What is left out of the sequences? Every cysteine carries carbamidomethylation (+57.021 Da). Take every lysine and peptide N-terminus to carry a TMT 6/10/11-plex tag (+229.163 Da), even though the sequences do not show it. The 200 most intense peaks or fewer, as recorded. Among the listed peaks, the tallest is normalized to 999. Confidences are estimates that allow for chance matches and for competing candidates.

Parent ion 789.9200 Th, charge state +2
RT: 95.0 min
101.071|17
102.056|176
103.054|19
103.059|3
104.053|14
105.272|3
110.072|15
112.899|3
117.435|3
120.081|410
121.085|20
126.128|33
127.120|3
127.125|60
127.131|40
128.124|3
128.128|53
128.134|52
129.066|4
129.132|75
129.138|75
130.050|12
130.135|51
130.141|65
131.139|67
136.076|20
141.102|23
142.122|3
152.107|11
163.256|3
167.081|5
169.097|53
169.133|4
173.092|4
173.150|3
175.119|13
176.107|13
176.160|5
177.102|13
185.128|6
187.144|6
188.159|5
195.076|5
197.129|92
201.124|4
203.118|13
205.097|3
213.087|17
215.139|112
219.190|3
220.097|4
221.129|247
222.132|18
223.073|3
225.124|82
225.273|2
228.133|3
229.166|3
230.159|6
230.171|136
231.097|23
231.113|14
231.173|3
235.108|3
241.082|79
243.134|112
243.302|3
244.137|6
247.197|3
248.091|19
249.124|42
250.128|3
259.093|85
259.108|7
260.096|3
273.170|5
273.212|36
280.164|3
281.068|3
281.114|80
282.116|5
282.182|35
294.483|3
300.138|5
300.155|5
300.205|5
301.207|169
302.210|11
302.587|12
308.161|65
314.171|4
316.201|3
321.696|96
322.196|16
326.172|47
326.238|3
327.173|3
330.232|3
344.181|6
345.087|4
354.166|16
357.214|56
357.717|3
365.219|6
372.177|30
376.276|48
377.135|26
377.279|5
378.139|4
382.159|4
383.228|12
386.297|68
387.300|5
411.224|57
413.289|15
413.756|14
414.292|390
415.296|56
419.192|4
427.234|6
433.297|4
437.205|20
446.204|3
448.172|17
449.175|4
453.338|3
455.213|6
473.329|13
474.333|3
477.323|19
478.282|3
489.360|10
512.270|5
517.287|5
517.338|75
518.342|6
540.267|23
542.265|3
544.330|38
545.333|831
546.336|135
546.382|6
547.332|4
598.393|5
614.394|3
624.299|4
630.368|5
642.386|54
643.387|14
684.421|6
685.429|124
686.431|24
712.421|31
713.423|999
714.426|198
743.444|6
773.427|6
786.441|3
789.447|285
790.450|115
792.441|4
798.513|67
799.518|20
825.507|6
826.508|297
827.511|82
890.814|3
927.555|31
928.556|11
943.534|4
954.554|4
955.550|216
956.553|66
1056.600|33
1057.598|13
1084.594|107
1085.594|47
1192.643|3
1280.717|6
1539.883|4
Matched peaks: y2 (281.114) | y3 (382.159) | b1 (301.207) | b2 (414.292) | b3 (545.333) | b4 (642.386) | b5 (713.423) | b6 (826.508) | b7 (955.550) | b8 (1084.594) | b10-H2O (1280.717) | a1 (273.212) | a2 (386.297) | a3 (517.338) | a4 (614.394) | a5 (685.429) | a6 (798.513) | a7 (927.555) | a8 (1056.600) | int(PA-CO) (141.102) | int(PA) (169.097) | int(AL) (185.128) | int(LT-CO) (187.144) | int(LT-H2O) (197.129) | int(LT) (215.139) | int(TF-CO) (221.129) | int(LE-H2O) (225.124) | int(EE-CO) (231.097) | int(TF-H2O) (231.113) | int(EE-H2O) (241.082) | int(LE) (243.134) | int(TF) (249.124) | int(EE) (259.093) | int(PAL) (282.182) | int(MPA) (300.138) | int(ALE) (314.171) | int(ELT-H2O) (326.172) | int(ELT) (344.181) | int(LEE-H2O) (354.166) | int(LEE) (372.177) | int(PALE) (411.224) | int(PALEE) (540.267) | imm E (102.056) | imm M (104.053) | imm F (120.081) | intact tag (230.171) | tag reporter (126.128) | tag reporter (127.120) | tag reporter (127.125) | tag reporter (127.131) | tag reporter (128.124) | tag reporter (128.128) | tag reporter (128.134) | tag reporter (129.132) | tag reporter (129.138) | tag reporter (130.135) | tag reporter (130.141) | tag reporter (131.139) | imm E isotope (103.059) | imm F isotope (121.085) | int(TF-CO) isotope (222.132) | intact tag isotope (231.173) | int(LE) isotope (244.137) | int(TF) isotope (250.128) | int(EE) isotope (260.096) | y2 isotope (282.116) | b1 isotope (302.210) | int(ELT-H2O) isotope (327.173) | a2 isotope (387.300) | b2 isotope (415.296) | a3 isotope (518.342) | b3 isotope (546.336) | b4 isotope (643.387) | a5 isotope (686.431) | b5 isotope (714.426) | a6 isotope (799.518) | b6 isotope (827.511) | a7 isotope (928.556) | b7 isotope (956.553) | a8 isotope (1057.598) | b8 isotope (1085.594)
Best candidate: ALMPALEELTFD [confident]
Error: +2.6 ppm | Matched intensity: 83% | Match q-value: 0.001 | Species: Mus musculus | Neutral mass: 1577.825 Da | Specificity: one end was not made by the enzyme

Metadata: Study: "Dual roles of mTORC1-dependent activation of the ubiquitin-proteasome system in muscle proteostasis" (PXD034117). The sample was sourced from Mus musculus. Experimental condition: material: skeletal muscle. The peptides result from digestion with trypsin. The instrument used was Q Exactive HF.